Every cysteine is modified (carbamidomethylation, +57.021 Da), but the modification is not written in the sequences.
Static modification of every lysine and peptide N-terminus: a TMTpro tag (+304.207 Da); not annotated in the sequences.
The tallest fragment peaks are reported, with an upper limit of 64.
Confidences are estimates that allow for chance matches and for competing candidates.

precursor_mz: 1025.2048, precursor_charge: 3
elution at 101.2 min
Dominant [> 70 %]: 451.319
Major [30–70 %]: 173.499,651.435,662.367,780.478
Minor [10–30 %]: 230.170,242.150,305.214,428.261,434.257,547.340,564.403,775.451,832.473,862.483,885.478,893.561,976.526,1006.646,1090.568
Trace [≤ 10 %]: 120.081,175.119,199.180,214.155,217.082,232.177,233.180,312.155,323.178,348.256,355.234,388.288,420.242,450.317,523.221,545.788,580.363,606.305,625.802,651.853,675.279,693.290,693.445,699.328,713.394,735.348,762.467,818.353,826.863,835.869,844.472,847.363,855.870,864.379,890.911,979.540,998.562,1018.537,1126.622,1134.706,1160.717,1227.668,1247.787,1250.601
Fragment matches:
y1 +K: 451.319
y2 +L: 564.403
y3 +S: 651.435
y4 +E: 780.478
y5 +L: 893.561
y6 +L: 1006.646
y7 +Q: 1134.706
y8 +L: 1247.787
b1 +E: 434.257
b2 +L: 547.340
b3 +D: 662.367
b4 +L: 775.451
b5 +S: 862.483
b6 +N: 976.526
b7 +N: 1090.568
b8 +C: 1250.601
y4-H2O: 762.467
b5-H2O: 844.472
LQ-CO internal: 214.155
DT internal: 217.082
LQ internal: 242.150
LQL internal: 355.234
tag ion: 305.214
Likeliest peptide: ELDLSNNCM(ox)GDTGVLQLLESLK
Reliability: 99%
Lower-ranked matches: n/a
Formula: C118[13C]14H223N29[15N]4O45S2
Calculated monoisotopic mass: 3072.5968 Da
Precursor error: -1.4 ppm
Bonds covered: 16 of 21
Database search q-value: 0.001
Species: Rattus norvegicus
Neutral mass: 3072.593 Da

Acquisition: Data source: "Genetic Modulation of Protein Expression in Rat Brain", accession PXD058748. This one is from Rattus norvegicus. Enzyme: trypsin. The measurements used Orbitrap Fusion as the mass spectrometer and HCD for fragmentation.